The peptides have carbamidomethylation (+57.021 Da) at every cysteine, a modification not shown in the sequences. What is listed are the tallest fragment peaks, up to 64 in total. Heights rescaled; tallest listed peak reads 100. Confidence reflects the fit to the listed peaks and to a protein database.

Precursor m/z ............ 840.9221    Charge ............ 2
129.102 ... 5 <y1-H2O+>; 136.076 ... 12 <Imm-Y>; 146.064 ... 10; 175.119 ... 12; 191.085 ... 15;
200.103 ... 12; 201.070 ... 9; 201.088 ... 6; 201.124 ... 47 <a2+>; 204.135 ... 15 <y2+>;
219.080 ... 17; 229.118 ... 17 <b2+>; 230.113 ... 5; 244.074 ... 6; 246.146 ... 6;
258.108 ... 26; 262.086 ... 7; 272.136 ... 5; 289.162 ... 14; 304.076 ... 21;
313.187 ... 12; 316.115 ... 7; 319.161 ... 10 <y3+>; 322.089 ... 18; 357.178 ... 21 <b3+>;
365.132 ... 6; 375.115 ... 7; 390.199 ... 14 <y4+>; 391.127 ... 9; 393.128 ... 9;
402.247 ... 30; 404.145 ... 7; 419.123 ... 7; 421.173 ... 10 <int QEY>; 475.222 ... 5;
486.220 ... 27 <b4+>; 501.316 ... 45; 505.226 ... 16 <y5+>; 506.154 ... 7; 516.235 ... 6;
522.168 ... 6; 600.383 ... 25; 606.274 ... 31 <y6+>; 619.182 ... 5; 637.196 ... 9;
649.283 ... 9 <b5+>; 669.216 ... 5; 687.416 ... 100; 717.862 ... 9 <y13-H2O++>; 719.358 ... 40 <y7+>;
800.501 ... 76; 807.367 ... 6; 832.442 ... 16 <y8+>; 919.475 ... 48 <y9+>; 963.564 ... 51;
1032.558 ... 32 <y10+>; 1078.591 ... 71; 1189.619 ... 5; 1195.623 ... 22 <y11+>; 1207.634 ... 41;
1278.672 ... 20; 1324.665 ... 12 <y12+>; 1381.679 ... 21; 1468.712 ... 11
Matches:
  DIQEYLSILTDADGK (confident)
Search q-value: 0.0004
Order not shown by the fragments: D1-I2, G14-K15

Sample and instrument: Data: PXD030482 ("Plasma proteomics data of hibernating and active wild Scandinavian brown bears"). Source organism: Ursus arctos arctos. Protease for the digest: trypsin. Instrument: Q Exactive HF; fragmentation: HCD.